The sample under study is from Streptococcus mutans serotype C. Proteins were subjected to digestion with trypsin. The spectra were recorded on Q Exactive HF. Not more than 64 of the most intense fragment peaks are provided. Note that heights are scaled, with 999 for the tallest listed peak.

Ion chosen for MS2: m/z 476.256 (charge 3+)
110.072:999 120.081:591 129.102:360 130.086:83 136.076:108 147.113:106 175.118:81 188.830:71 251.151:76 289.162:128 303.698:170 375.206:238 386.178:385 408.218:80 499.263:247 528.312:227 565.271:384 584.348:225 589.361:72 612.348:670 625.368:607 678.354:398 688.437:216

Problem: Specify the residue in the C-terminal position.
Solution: R, that is, arginine.

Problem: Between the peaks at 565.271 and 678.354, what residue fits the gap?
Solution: The spacing of 113.083 matches leucine or isoleucine (L/I), whose residue mass is 113.084.

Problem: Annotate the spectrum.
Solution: y1 (175.118) | y2 (289.162) | y4 (565.271) | y5 (678.354) | y6++ (408.218) | b4 (386.178) | b5 (499.263) | b6 (612.348) | b7++ (375.206) | a6 (584.348) | int. LH (251.151) | imm(H) (110.072) | imm(F) (120.081)

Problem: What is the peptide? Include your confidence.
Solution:
1. RGGDILHLFENR: 99%

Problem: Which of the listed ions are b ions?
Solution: b4, b5, b6 and b7.

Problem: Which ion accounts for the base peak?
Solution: The ion observed at m/z 110.072 is imm(H). It represents the immonium ion of histidine.

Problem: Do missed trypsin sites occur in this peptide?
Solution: Cleavage did not occur after R1; the total is 1.